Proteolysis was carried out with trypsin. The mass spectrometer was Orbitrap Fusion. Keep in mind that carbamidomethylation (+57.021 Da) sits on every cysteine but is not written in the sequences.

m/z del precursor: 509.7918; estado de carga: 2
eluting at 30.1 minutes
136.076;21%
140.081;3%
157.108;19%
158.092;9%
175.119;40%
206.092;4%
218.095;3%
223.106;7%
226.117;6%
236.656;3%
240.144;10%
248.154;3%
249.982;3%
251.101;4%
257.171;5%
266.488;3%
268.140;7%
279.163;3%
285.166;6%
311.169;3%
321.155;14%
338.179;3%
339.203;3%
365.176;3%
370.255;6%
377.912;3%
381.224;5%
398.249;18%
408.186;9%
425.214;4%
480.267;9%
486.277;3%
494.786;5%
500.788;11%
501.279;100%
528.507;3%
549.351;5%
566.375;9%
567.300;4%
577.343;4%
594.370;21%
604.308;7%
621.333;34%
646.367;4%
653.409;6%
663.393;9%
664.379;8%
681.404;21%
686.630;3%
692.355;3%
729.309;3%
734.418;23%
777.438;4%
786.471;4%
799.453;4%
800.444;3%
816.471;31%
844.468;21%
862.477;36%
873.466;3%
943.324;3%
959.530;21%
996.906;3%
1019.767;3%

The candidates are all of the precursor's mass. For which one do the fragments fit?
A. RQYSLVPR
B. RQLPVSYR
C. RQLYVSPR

It's B: RQLPVSYR. Matched b and y ions per candidate: 6 for A, 13 for B and 8 for C.

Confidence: 0.99
Fragment assignments:
precursor-NH3++: 501.279
y1: 175.119
y7: 862.477
y5: 621.333
a7: 816.471
y6: 734.418
b6: 681.404
Imm-Y: 136.076
b5: 594.370
b7: 844.468
y1-H2O: 157.108
b3: 398.249
y2-NH3: 321.155
precursor-H2O++: 500.788
y1-NH3: 158.092
b6-H2O: 663.393
a5: 566.375
y3-NH3: 408.186
b6-NH3: 664.379
b2-NH3: 268.140
y5-NH3: 604.308
internal SY-CO: 223.106
a3: 370.255
a6: 653.409
b2: 285.166
b3-NH3: 381.224
a2: 257.171
y3: 425.214
b5-NH3: 577.343
internal SY: 251.101
internal QLP: 339.203
y5++: 311.169
y2: 338.179
b4++: 248.154